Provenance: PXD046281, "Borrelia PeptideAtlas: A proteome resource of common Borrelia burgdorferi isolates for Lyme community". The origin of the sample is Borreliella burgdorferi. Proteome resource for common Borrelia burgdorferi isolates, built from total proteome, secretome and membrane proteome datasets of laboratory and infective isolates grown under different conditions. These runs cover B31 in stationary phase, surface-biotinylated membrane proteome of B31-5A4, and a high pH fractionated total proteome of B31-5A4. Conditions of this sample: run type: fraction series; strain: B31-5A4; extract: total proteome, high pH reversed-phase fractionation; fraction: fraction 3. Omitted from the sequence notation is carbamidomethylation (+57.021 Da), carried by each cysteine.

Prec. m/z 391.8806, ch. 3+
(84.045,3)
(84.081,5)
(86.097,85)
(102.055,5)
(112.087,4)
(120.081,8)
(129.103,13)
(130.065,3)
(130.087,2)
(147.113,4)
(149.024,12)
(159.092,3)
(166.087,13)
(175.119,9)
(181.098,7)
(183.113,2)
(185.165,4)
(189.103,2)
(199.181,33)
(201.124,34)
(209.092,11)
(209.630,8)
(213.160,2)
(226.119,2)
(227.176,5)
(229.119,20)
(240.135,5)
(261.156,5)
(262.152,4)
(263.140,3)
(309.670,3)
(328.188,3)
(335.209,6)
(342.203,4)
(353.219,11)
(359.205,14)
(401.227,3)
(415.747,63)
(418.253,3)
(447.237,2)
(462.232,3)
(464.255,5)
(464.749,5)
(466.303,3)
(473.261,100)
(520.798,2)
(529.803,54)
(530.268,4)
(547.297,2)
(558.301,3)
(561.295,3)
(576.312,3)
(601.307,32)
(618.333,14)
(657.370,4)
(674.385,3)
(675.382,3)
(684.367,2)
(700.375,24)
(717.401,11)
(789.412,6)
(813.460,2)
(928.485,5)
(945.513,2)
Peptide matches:
1. DLN[+0.9840]IVDKLN[+0.9840]K, probability 90%
Formula: C51H88N12O19
Monoisotopic mass: 1172.6289 Da
Error: -7.6 ppm
Bond coverage: 6 of 9
Observed mass: 1172.620 Da
Stretches of unproven order: D6-N9
Peak identities:
immonium K-NH3: 84.081
immonium L/I: 86.097
y(1)-H2O: 129.103
y(1)-NH3: 130.087
y(1): 147.113
int. IV-CO: 185.165
a(2): 201.124
int. IV: 213.160
b(2): 229.119
y(5)²⁺: 309.670
int. N[+0.9840]IV: 328.188
int. LN[+0.9840]I: 342.203
y(6)²⁺: 359.205
y(7)²⁺: 415.747
y(8)-H2O²⁺: 464.255
y(8)-NH3²⁺: 464.749
y(8)²⁺: 473.261
y(9)-H2O²⁺: 520.798
y(9)²⁺: 529.803
y(5)-NH3: 601.307
y(5): 618.333
y(6)-NH3: 700.375
y(6): 717.401
y(7)-NH3: 813.460
y(8)-NH3: 928.485
y(8): 945.513